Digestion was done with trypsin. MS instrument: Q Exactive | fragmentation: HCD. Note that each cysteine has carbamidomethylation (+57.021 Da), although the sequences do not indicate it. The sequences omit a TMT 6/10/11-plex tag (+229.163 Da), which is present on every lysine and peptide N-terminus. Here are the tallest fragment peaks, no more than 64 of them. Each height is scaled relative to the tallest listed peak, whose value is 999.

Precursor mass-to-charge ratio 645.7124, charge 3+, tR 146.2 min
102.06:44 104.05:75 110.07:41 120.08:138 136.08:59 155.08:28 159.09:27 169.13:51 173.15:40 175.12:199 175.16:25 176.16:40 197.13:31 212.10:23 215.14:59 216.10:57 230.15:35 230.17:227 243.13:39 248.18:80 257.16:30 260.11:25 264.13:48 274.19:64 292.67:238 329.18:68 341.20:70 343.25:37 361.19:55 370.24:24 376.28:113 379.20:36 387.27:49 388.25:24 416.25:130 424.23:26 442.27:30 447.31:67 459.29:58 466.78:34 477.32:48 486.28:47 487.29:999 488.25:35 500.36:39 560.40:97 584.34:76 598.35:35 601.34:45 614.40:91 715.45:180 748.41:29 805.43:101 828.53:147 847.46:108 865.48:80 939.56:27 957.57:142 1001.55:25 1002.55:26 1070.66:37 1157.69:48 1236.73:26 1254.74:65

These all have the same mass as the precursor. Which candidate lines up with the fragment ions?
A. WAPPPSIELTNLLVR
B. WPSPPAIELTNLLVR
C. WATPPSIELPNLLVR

A, namely WAPPPSIELTNLLVR. For the b and y ions, the match counts are 15 for A, 11 for B and 7 for C.

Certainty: 99%
Marked peaks: y1 = 175.12; y2 = 274.19; y3 = 387.27; y4 = 500.36; y5 = 614.40; y6 = 715.45; y7 = 828.53; y8 = 957.57; y9 = 1070.66; y10 = 1157.69; y11 = 1254.74; b1 = 416.25; b2 = 487.29; b3 = 584.34; b6 = 865.48; y2-NH3 = 257.16; y3-NH3 = 370.24; y8-H2O = 939.56; y11-H2O = 1236.73; b6-H2O = 847.46; a1 = 388.25; a2 = 459.29; internal LT-H2O = 197.13; internal LT = 215.14; internal TN = 216.10; internal IE = 243.13; internal LTN = 329.18; internal PPPS = 379.20; internal LTNL = 442.27; immonium E = 102.06; immonium W = 159.09; intact tag = 230.17